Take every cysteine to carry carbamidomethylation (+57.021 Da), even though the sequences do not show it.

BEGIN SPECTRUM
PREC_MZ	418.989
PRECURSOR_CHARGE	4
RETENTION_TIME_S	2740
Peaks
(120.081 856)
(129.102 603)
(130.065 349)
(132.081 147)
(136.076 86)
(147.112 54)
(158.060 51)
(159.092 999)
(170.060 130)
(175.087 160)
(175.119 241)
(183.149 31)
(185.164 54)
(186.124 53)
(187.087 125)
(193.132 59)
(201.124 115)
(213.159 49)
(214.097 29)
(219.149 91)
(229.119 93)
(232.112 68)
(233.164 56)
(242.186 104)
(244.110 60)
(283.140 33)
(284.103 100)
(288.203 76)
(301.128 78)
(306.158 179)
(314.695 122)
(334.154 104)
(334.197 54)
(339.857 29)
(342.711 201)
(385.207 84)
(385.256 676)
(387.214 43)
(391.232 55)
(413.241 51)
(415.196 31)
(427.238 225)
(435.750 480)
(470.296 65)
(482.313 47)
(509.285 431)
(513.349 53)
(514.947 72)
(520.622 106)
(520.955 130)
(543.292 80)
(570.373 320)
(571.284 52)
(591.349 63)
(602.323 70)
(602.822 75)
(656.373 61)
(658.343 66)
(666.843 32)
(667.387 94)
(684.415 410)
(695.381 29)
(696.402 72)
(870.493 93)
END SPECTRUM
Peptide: LKVEWFWNGKPLR
Certainty: 0.99
Other contenders: none
Modified residues: none | Matched intensity: 69% | Precursor neutral mass: 1671.927 Da
Peak assignments: 120.081 imm F, 159.092 imm W, 175.119 y1, 186.124 int. GK, 193.132 y3 2+, 201.124 int. VE-CO, 229.119 int. VE, 242.186 b2, 288.203 y2, 301.128 int. WN, 306.158 int. WF-CO, 334.154 int. WF, 334.197 y6-NH3 2+, 339.857 y8 3+, 342.711 y6 2+, 385.256 y3, 415.196 int. VEW, 427.238 y7-NH3 2+, 435.750 y7 2+, 470.296 b4, 509.285 y8 2+, 513.349 y4, 520.622 y12 3+, 520.955 y12 3+ isotope, 543.292 int. KVEW, 570.373 y5, 602.323 y9 2+, 602.822 y9 2+ isotope, 656.373 b5, 666.843 y10 2+, 667.387 y6-NH3, 684.415 y6, 870.493 y7

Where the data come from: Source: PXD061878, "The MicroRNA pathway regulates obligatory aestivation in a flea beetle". Sample origin: Psylliodes chrysocephalus. Recorded for this sample: material: whole body, adult females (pool of 4). The digestion used trypsin. MS2 spectra: HCD, acquired on Q Exactive.